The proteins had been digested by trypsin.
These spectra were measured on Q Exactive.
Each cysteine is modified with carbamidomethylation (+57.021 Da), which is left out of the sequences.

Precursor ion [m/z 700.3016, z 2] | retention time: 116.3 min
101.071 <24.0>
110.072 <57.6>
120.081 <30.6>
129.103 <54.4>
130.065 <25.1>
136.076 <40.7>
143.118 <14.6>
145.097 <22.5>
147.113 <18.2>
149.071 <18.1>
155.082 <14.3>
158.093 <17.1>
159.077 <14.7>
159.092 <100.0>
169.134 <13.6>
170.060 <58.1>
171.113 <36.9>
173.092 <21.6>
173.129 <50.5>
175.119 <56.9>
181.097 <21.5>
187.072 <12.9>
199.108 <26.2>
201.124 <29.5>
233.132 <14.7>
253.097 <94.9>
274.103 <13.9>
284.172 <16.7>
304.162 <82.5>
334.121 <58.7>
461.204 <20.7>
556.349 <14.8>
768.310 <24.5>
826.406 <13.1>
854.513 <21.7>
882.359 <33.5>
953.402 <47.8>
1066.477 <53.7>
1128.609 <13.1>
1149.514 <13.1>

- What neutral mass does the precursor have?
  1398.589 Da; that is (m/z − 1.00728) times 2.

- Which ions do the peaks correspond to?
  {"y1+ +R": 175.119, "y2+ +E": 304.162, "y6+": 768.310, "y7+ +N": 882.359, "y8+ +A": 953.402, "y9+ +I": 1066.477, "b2+ +WM[Oxidation]": 334.121, "y1-NH3+": 158.093, "y10-CH4SO+": 1149.514, "immonium Y": 136.076, "immonium W": 159.092}

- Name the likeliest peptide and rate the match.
  * WM[Oxidation]IANGYEDER | 99%

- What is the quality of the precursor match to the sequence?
  The computed m/z is 700.3010; the error is therefore +0.9 ppm.

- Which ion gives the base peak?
  Ion immonium W is the peak at m/z 159.092: the immonium ion of tryptophan.

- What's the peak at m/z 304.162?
  Identity of m/z 304.162: y2+ - the last 2 residues (ER), charge 1+.